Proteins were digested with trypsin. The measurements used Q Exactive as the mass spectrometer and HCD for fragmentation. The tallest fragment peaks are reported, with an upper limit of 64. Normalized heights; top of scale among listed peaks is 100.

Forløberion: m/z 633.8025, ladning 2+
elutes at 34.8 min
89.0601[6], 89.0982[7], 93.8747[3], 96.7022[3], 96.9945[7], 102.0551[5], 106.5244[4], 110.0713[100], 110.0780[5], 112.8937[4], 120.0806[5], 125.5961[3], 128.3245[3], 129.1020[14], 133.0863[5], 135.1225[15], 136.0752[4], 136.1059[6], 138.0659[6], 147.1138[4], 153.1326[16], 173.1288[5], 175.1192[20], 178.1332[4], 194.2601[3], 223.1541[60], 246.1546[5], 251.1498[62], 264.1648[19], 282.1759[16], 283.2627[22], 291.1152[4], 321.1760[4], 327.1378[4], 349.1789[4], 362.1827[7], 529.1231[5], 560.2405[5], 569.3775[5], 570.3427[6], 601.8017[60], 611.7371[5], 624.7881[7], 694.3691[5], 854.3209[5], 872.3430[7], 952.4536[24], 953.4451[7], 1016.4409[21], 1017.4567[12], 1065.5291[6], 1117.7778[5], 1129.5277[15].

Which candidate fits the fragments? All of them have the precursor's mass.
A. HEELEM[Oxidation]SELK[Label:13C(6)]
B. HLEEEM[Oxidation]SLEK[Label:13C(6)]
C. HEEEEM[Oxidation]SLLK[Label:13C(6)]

B, namely HLEEEM[Oxidation]SLEK[Label:13C(6)].

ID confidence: firm, 99%
Explained peaks: 153.1326 = y1; 282.1759 = y2; 1016.4409 = y8; 1129.5277 = y9; 251.1498 = b2; 872.3430 = b7; 135.1225 = y1-H2O; 136.1059 = y1-NH3; 264.1648 = y2-H2O; 694.3691 = y6-CH4SO; 952.4536 = y8-CH4SO; 362.1827 = b3-H2O; 854.3209 = b7-H2O; 223.1541 = a2; 601.8017 = precursor-CH4SO²⁺; 624.7881 = precursor-H2O²⁺; 102.0551 = E immonium; 110.0713 = H immonium